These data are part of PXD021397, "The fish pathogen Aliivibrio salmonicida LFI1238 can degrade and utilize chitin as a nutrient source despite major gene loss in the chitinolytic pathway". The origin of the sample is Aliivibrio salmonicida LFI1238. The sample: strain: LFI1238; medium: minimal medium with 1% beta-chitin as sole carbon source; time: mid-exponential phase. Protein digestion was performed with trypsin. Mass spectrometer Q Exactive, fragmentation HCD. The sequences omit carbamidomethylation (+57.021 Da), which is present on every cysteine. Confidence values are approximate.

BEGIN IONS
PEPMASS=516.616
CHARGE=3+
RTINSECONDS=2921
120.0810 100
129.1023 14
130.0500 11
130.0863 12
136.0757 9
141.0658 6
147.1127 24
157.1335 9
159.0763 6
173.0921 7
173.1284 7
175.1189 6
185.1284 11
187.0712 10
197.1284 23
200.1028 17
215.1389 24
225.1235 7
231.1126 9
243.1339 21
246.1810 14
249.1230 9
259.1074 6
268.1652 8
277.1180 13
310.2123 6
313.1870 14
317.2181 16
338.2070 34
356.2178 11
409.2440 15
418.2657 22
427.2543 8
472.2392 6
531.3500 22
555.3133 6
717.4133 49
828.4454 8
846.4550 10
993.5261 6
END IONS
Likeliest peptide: ELLAQFEGELTAVK - 99%
Formula: C70H114N16O23; Matched intensity: 85%; Cleavages seen: 11 of 13; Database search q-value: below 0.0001; From protein: Fe/S biogenesis protein NfuA (nfuA, B6ENV8); Protein positions: 168-181; Measured neutral mass: 1546.826 Da
Peak labels: 120.0810 = imm. F; 129.1023 = y1-H2O; 130.0863 = y1-NH3; 147.1127 = y1; 157.1335 = internal LA-CO; 159.0763 = internal EG-CO; 173.0921 = internal TA; 185.1284 = internal LA; 187.0712 = internal EG; 200.1028 = internal AQ; 215.1389 = a2; 225.1235 = b2-H2O; 243.1339 = b2; 246.1810 = y2; 249.1230 = internal FE-CO; 259.1074 = internal FE-H2O; 277.1180 = internal FE; 313.1870 = internal LAQ; 317.2181 = y3; 338.2070 = b3-H2O; 356.2178 = b3; 409.2440 = b4-H2O; 418.2657 = y4; 427.2543 = b4; 531.3500 = y5; 555.3133 = b5; 717.4133 = y7; 828.4454 = y8-H2O; 846.4550 = y8; 993.5261 = y9